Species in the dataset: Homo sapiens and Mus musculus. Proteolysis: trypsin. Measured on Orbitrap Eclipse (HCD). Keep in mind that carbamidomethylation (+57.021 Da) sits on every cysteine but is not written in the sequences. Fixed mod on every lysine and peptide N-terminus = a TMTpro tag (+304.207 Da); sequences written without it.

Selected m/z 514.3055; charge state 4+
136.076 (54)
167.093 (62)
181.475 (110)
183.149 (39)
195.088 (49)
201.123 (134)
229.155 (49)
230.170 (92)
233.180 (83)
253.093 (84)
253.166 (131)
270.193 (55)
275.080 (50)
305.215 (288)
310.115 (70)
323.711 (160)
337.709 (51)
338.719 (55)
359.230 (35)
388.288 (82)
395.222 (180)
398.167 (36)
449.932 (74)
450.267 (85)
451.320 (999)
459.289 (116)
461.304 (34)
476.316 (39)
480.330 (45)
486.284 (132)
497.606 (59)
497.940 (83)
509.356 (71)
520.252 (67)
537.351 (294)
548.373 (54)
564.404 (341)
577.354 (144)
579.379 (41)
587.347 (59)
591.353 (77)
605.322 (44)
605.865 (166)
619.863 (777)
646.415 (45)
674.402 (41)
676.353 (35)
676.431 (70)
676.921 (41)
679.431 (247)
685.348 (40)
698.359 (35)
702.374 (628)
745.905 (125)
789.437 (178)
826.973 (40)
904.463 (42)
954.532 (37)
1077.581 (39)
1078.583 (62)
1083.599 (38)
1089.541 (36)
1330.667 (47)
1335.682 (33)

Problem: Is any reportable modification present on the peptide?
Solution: No, none to report.

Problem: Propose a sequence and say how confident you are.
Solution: PGQDIRPIGHDIK
Chance of being right: 99%
Lower-ranked matches: none in contention

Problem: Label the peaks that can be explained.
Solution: 167.093 -> int GH-28 | 195.088 -> int GH | 253.093 -> int HD | 270.193 -> int IR | 305.215 -> intact tag | 310.115 -> int GHD | 451.320 -> y1 | 459.289 -> b2 | 480.330 -> int IRPI | 486.284 -> b6(2+) | 497.606 -> b11(3+) | 497.940 -> b11(3+) iso1 | 520.252 -> int PIGHD | 564.404 -> y2 | 587.347 -> b3 | 591.353 -> b8(2+) | 619.863 -> b9(2+) | 676.921 -> y9(2+) | 679.431 -> y3 | 685.348 -> b4-17 | 702.374 -> b4 | 745.905 -> b11(2+) | 826.973 -> y12(2+) | 954.532 -> b6-17

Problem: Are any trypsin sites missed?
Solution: None.

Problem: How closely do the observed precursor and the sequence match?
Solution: The computed m/z is 514.3055; the error is therefore 0.0 ppm.